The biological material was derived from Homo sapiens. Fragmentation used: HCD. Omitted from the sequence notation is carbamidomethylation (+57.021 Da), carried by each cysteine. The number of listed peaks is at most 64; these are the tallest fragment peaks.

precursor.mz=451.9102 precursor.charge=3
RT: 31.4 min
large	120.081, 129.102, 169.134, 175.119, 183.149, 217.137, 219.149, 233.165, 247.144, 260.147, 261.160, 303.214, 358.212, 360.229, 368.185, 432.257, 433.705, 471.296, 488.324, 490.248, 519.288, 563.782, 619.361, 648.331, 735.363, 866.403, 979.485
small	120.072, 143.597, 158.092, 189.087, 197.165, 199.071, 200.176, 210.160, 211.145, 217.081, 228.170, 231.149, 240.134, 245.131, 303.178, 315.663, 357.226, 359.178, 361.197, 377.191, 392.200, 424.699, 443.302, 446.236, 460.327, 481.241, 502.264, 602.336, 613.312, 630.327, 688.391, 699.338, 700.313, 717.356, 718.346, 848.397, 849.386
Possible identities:
* KVFLMSESEKR (confidence 99%)
Mods: none | Molecular formula: C59H100N16O18S | Calculated monoisotopic mass: 1352.7122 Da | Explained intensity: 83% | Bonds covered: 10 of 10 | Organism: Homo sapiens | Observed mass: 1352.709 Da | Order not shown by the fragments: none
Peak assignments:
- Imm-F, 120.081
- y2-NH3 2+, 143.597
- y1-NH3, 158.092
- y1, 175.119
- internal SE-CO, 189.087
- internal SE-H2O, 199.071
- a2, 200.176
- b2-H2O, 210.160
- b2-NH3, 211.145
- internal SE, 217.081
- internal LM-CO, 217.137
- internal VF-CO, 219.149
- b2, 228.170
- internal FL-CO, 233.165
- internal LM, 245.131
- internal VF, 247.144
- y4 2+, 260.147
- internal FL, 261.160
- y2, 303.214
- y5-H2O 2+, 315.663
- b3-H2O, 357.226
- b3-NH3, 358.212
- y6-H2O 2+, 359.178
- internal VFL, 360.229
- y6 2+, 368.185
- internal FLM, 392.200
- y7-H2O 2+, 424.699
- y3, 432.257
- y7 2+, 433.705
- precursor-NH3 3+, 446.236
- a4, 460.327
- b4-NH3, 471.296
- y8-H2O 2+, 481.241
- b4, 488.324
- y8 2+, 490.248
- y4-NH3, 502.264
- y4, 519.288
- y9 2+, 563.782
- b5-NH3, 602.336
- y10 2+, 613.312
- b5, 619.361
- y5, 648.331
- b6-H2O, 688.391
- y6-H2O, 717.356
- y6, 735.363
- y7-H2O, 848.397
- y7, 866.403
- y8, 979.485